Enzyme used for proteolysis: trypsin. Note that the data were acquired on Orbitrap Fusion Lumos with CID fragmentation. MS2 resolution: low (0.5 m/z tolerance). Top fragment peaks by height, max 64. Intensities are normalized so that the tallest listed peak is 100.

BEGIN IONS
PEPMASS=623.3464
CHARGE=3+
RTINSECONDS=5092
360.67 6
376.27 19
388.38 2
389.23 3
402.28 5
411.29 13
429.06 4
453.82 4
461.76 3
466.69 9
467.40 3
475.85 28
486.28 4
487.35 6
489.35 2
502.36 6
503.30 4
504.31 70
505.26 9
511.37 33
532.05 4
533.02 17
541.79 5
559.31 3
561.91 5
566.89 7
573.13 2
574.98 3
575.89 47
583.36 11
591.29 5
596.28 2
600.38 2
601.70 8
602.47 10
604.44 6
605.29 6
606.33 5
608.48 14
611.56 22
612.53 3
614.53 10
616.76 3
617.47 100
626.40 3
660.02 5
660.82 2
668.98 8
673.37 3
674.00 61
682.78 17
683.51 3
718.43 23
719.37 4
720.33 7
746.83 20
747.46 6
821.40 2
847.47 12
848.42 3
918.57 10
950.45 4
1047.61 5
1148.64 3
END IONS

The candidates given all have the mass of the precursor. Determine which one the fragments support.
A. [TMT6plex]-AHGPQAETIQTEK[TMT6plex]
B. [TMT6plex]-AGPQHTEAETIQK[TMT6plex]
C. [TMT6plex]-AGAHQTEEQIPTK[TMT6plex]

Answer B: [TMT6plex]-AGPQHTEAETIQK[TMT6plex].

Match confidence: almost certain, 99%
Annotation: {"b5++": 360.67, "y1": 376.27, "b6++": 411.29, "b7-H2O++": 466.69, "b7++": 475.85, "y2-H2O": 486.28, "y2": 504.31, "y2 13C": 505.26, "b8++": 511.37, "y8++": 574.98, "b9++": 575.89, "b4": 583.36, "y3-NH3": 600.38, "b10++": 626.40, "b11-H2O++": 674.00, "b11++": 682.78, "y4": 718.43, "y4 13C": 719.37, "b5": 720.33, "b12++": 746.83, "b6": 821.40, "y5": 847.47, "y5 13C": 848.42, "y6": 918.57, "b7": 950.45, "y7": 1047.61, "y8": 1148.64}